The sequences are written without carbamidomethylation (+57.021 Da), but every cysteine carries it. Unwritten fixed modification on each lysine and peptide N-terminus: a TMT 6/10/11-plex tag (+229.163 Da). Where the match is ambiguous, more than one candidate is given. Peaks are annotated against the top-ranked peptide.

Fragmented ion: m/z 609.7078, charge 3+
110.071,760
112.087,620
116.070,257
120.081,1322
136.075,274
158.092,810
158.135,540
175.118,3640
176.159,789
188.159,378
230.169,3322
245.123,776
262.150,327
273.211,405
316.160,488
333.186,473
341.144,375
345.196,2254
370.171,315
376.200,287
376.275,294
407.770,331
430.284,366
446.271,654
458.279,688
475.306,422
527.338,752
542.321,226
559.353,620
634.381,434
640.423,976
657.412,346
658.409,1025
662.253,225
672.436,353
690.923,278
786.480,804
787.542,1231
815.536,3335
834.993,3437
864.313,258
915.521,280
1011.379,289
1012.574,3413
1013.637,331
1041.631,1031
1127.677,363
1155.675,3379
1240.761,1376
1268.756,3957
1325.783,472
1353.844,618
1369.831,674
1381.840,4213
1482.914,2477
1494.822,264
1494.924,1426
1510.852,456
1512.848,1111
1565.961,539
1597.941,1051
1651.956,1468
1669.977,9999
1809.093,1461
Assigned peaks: {"y1+ +R": 175.118, "y2+ +S": 262.150, "y3+ +A": 333.186, "y4+ +L": 446.271, "y5+ +L": 559.353, "y6+ +L": 672.436, "y7+ +N": 786.480, "y8+ +E": 915.521, "y9+ +P": 1012.574, "y10+ +K": 1369.831, "y11+ +L": 1482.914, "b1+ +D": 345.196, "b2+ +L": 458.279, "b3+ +K": 815.536, "b5+ +PE": 1041.631, "b6+ +N": 1155.675, "b7+ +L": 1268.756, "b8+ +L": 1381.840, "b9+ +L": 1494.924, "b10+ +A": 1565.961, "y1-NH3+": 158.092, "y2-NH3+": 245.123, "y3-NH3+": 316.160, "a2+": 430.284, "a3+": 787.542, "a5+": 1013.637, "a6+": 1127.677, "a7+": 1240.761, "a8+": 1353.844, "internal-PEN": 341.144, "immonium R-NH3": 112.087, "intact tag": 230.169}
Peptide call: DLKPENLLLASR
ID confidence: confident, 99%
Chemical formula: C76[13C]8H145N19[15N]2O23
Theoretical neutral mass: 1826.1031 Da
Error: -0.9 ppm
Matched intensity: 59%
Cleavages seen: 11 of 11
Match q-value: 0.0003
Measured neutral mass: 1826.102 Da
Order taken from the database: none

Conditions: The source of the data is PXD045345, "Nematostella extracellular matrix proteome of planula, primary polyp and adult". The sample under study is from Nematostella vectensis. Sample details: material: decellularized mesoglea (extracellular matrix). The peptides result from digestion with trypsin. The instrument in this experiment was Q Exactive.